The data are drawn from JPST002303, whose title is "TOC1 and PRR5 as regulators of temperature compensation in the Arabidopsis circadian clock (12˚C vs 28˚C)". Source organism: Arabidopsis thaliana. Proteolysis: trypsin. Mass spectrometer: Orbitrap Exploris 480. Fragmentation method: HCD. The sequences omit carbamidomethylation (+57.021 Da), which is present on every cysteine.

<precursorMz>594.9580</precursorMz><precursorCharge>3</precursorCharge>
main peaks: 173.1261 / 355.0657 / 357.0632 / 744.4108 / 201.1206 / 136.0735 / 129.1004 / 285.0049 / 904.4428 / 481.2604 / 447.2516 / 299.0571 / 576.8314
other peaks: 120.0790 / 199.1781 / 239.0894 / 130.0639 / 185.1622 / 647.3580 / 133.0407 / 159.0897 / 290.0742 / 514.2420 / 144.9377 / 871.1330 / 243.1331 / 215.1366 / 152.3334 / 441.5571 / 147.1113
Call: SLLEGSYECPSLGKDK
Confidence: 90%
Error: +0.9 ppm
Explained intensity: 47%
Backbone bonds with an ion: 6 of 15
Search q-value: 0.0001
Precursor neutral mass: 1781.852 Da
Residues whose order the peaks leave open: S1-L2, L3-E8, S11-L12, G13-D15
Labelled peaks: y1-H2O (129.1004), imm. C(cam) (133.0407), imm. Y (136.0735), y1 (147.1113), a2 (173.1261), b2 (201.1206), y4 (447.2516), y6 (647.3580), y7 (744.4108), y8 (904.4428)